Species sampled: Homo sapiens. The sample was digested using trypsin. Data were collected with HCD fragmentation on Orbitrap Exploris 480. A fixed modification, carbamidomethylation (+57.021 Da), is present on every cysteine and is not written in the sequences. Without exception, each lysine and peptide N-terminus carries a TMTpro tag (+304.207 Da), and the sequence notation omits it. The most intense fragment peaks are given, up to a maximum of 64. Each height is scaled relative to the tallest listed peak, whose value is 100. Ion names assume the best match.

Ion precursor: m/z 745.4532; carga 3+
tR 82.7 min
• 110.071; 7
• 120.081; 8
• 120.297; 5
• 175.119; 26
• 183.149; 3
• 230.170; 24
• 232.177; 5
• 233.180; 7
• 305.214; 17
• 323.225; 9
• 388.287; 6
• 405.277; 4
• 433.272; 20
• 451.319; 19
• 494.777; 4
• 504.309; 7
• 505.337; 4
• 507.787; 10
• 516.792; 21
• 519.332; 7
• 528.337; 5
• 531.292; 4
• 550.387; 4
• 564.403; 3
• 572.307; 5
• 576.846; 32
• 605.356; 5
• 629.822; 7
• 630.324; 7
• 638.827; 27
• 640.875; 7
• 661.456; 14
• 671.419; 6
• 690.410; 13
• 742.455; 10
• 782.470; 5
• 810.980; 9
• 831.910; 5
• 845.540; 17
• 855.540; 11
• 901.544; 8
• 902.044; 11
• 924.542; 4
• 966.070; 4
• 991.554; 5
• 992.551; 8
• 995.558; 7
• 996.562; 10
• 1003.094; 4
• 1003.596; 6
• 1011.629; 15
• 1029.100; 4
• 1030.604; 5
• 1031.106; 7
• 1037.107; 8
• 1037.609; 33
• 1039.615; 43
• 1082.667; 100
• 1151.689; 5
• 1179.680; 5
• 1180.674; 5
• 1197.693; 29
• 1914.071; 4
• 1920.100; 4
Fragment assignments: y1 (175.119), y6 (671.419), y7 (742.455), y8 (855.540), y10 (1011.629), y11 (1082.667), y12 (1197.693), y15 2+ (901.544), b1 (433.272), b2 (504.309), b3 (605.356), b4 2+ (519.332), b5 2+ (576.846), b7 2+ (640.875), b8 2+ (690.410), b10 2+ (782.470), b11 2+ (810.980), b13 2+ (924.542), y12-H2O (1179.680), y12-NH3 (1180.674), a1 (405.277), tag ion (305.214), y15 2+ 13C (902.044)
What it could be: {"QATKDAGVIAGLNVLR": "very high"}
Modified residues: only the fixed ones | Precursor mass error: -1.2 ppm | Cleavages seen: 13 of 15 | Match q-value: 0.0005 | Measured neutral mass: 2233.338 Da | Residues the ladder does not order: L12-N13, V14-L15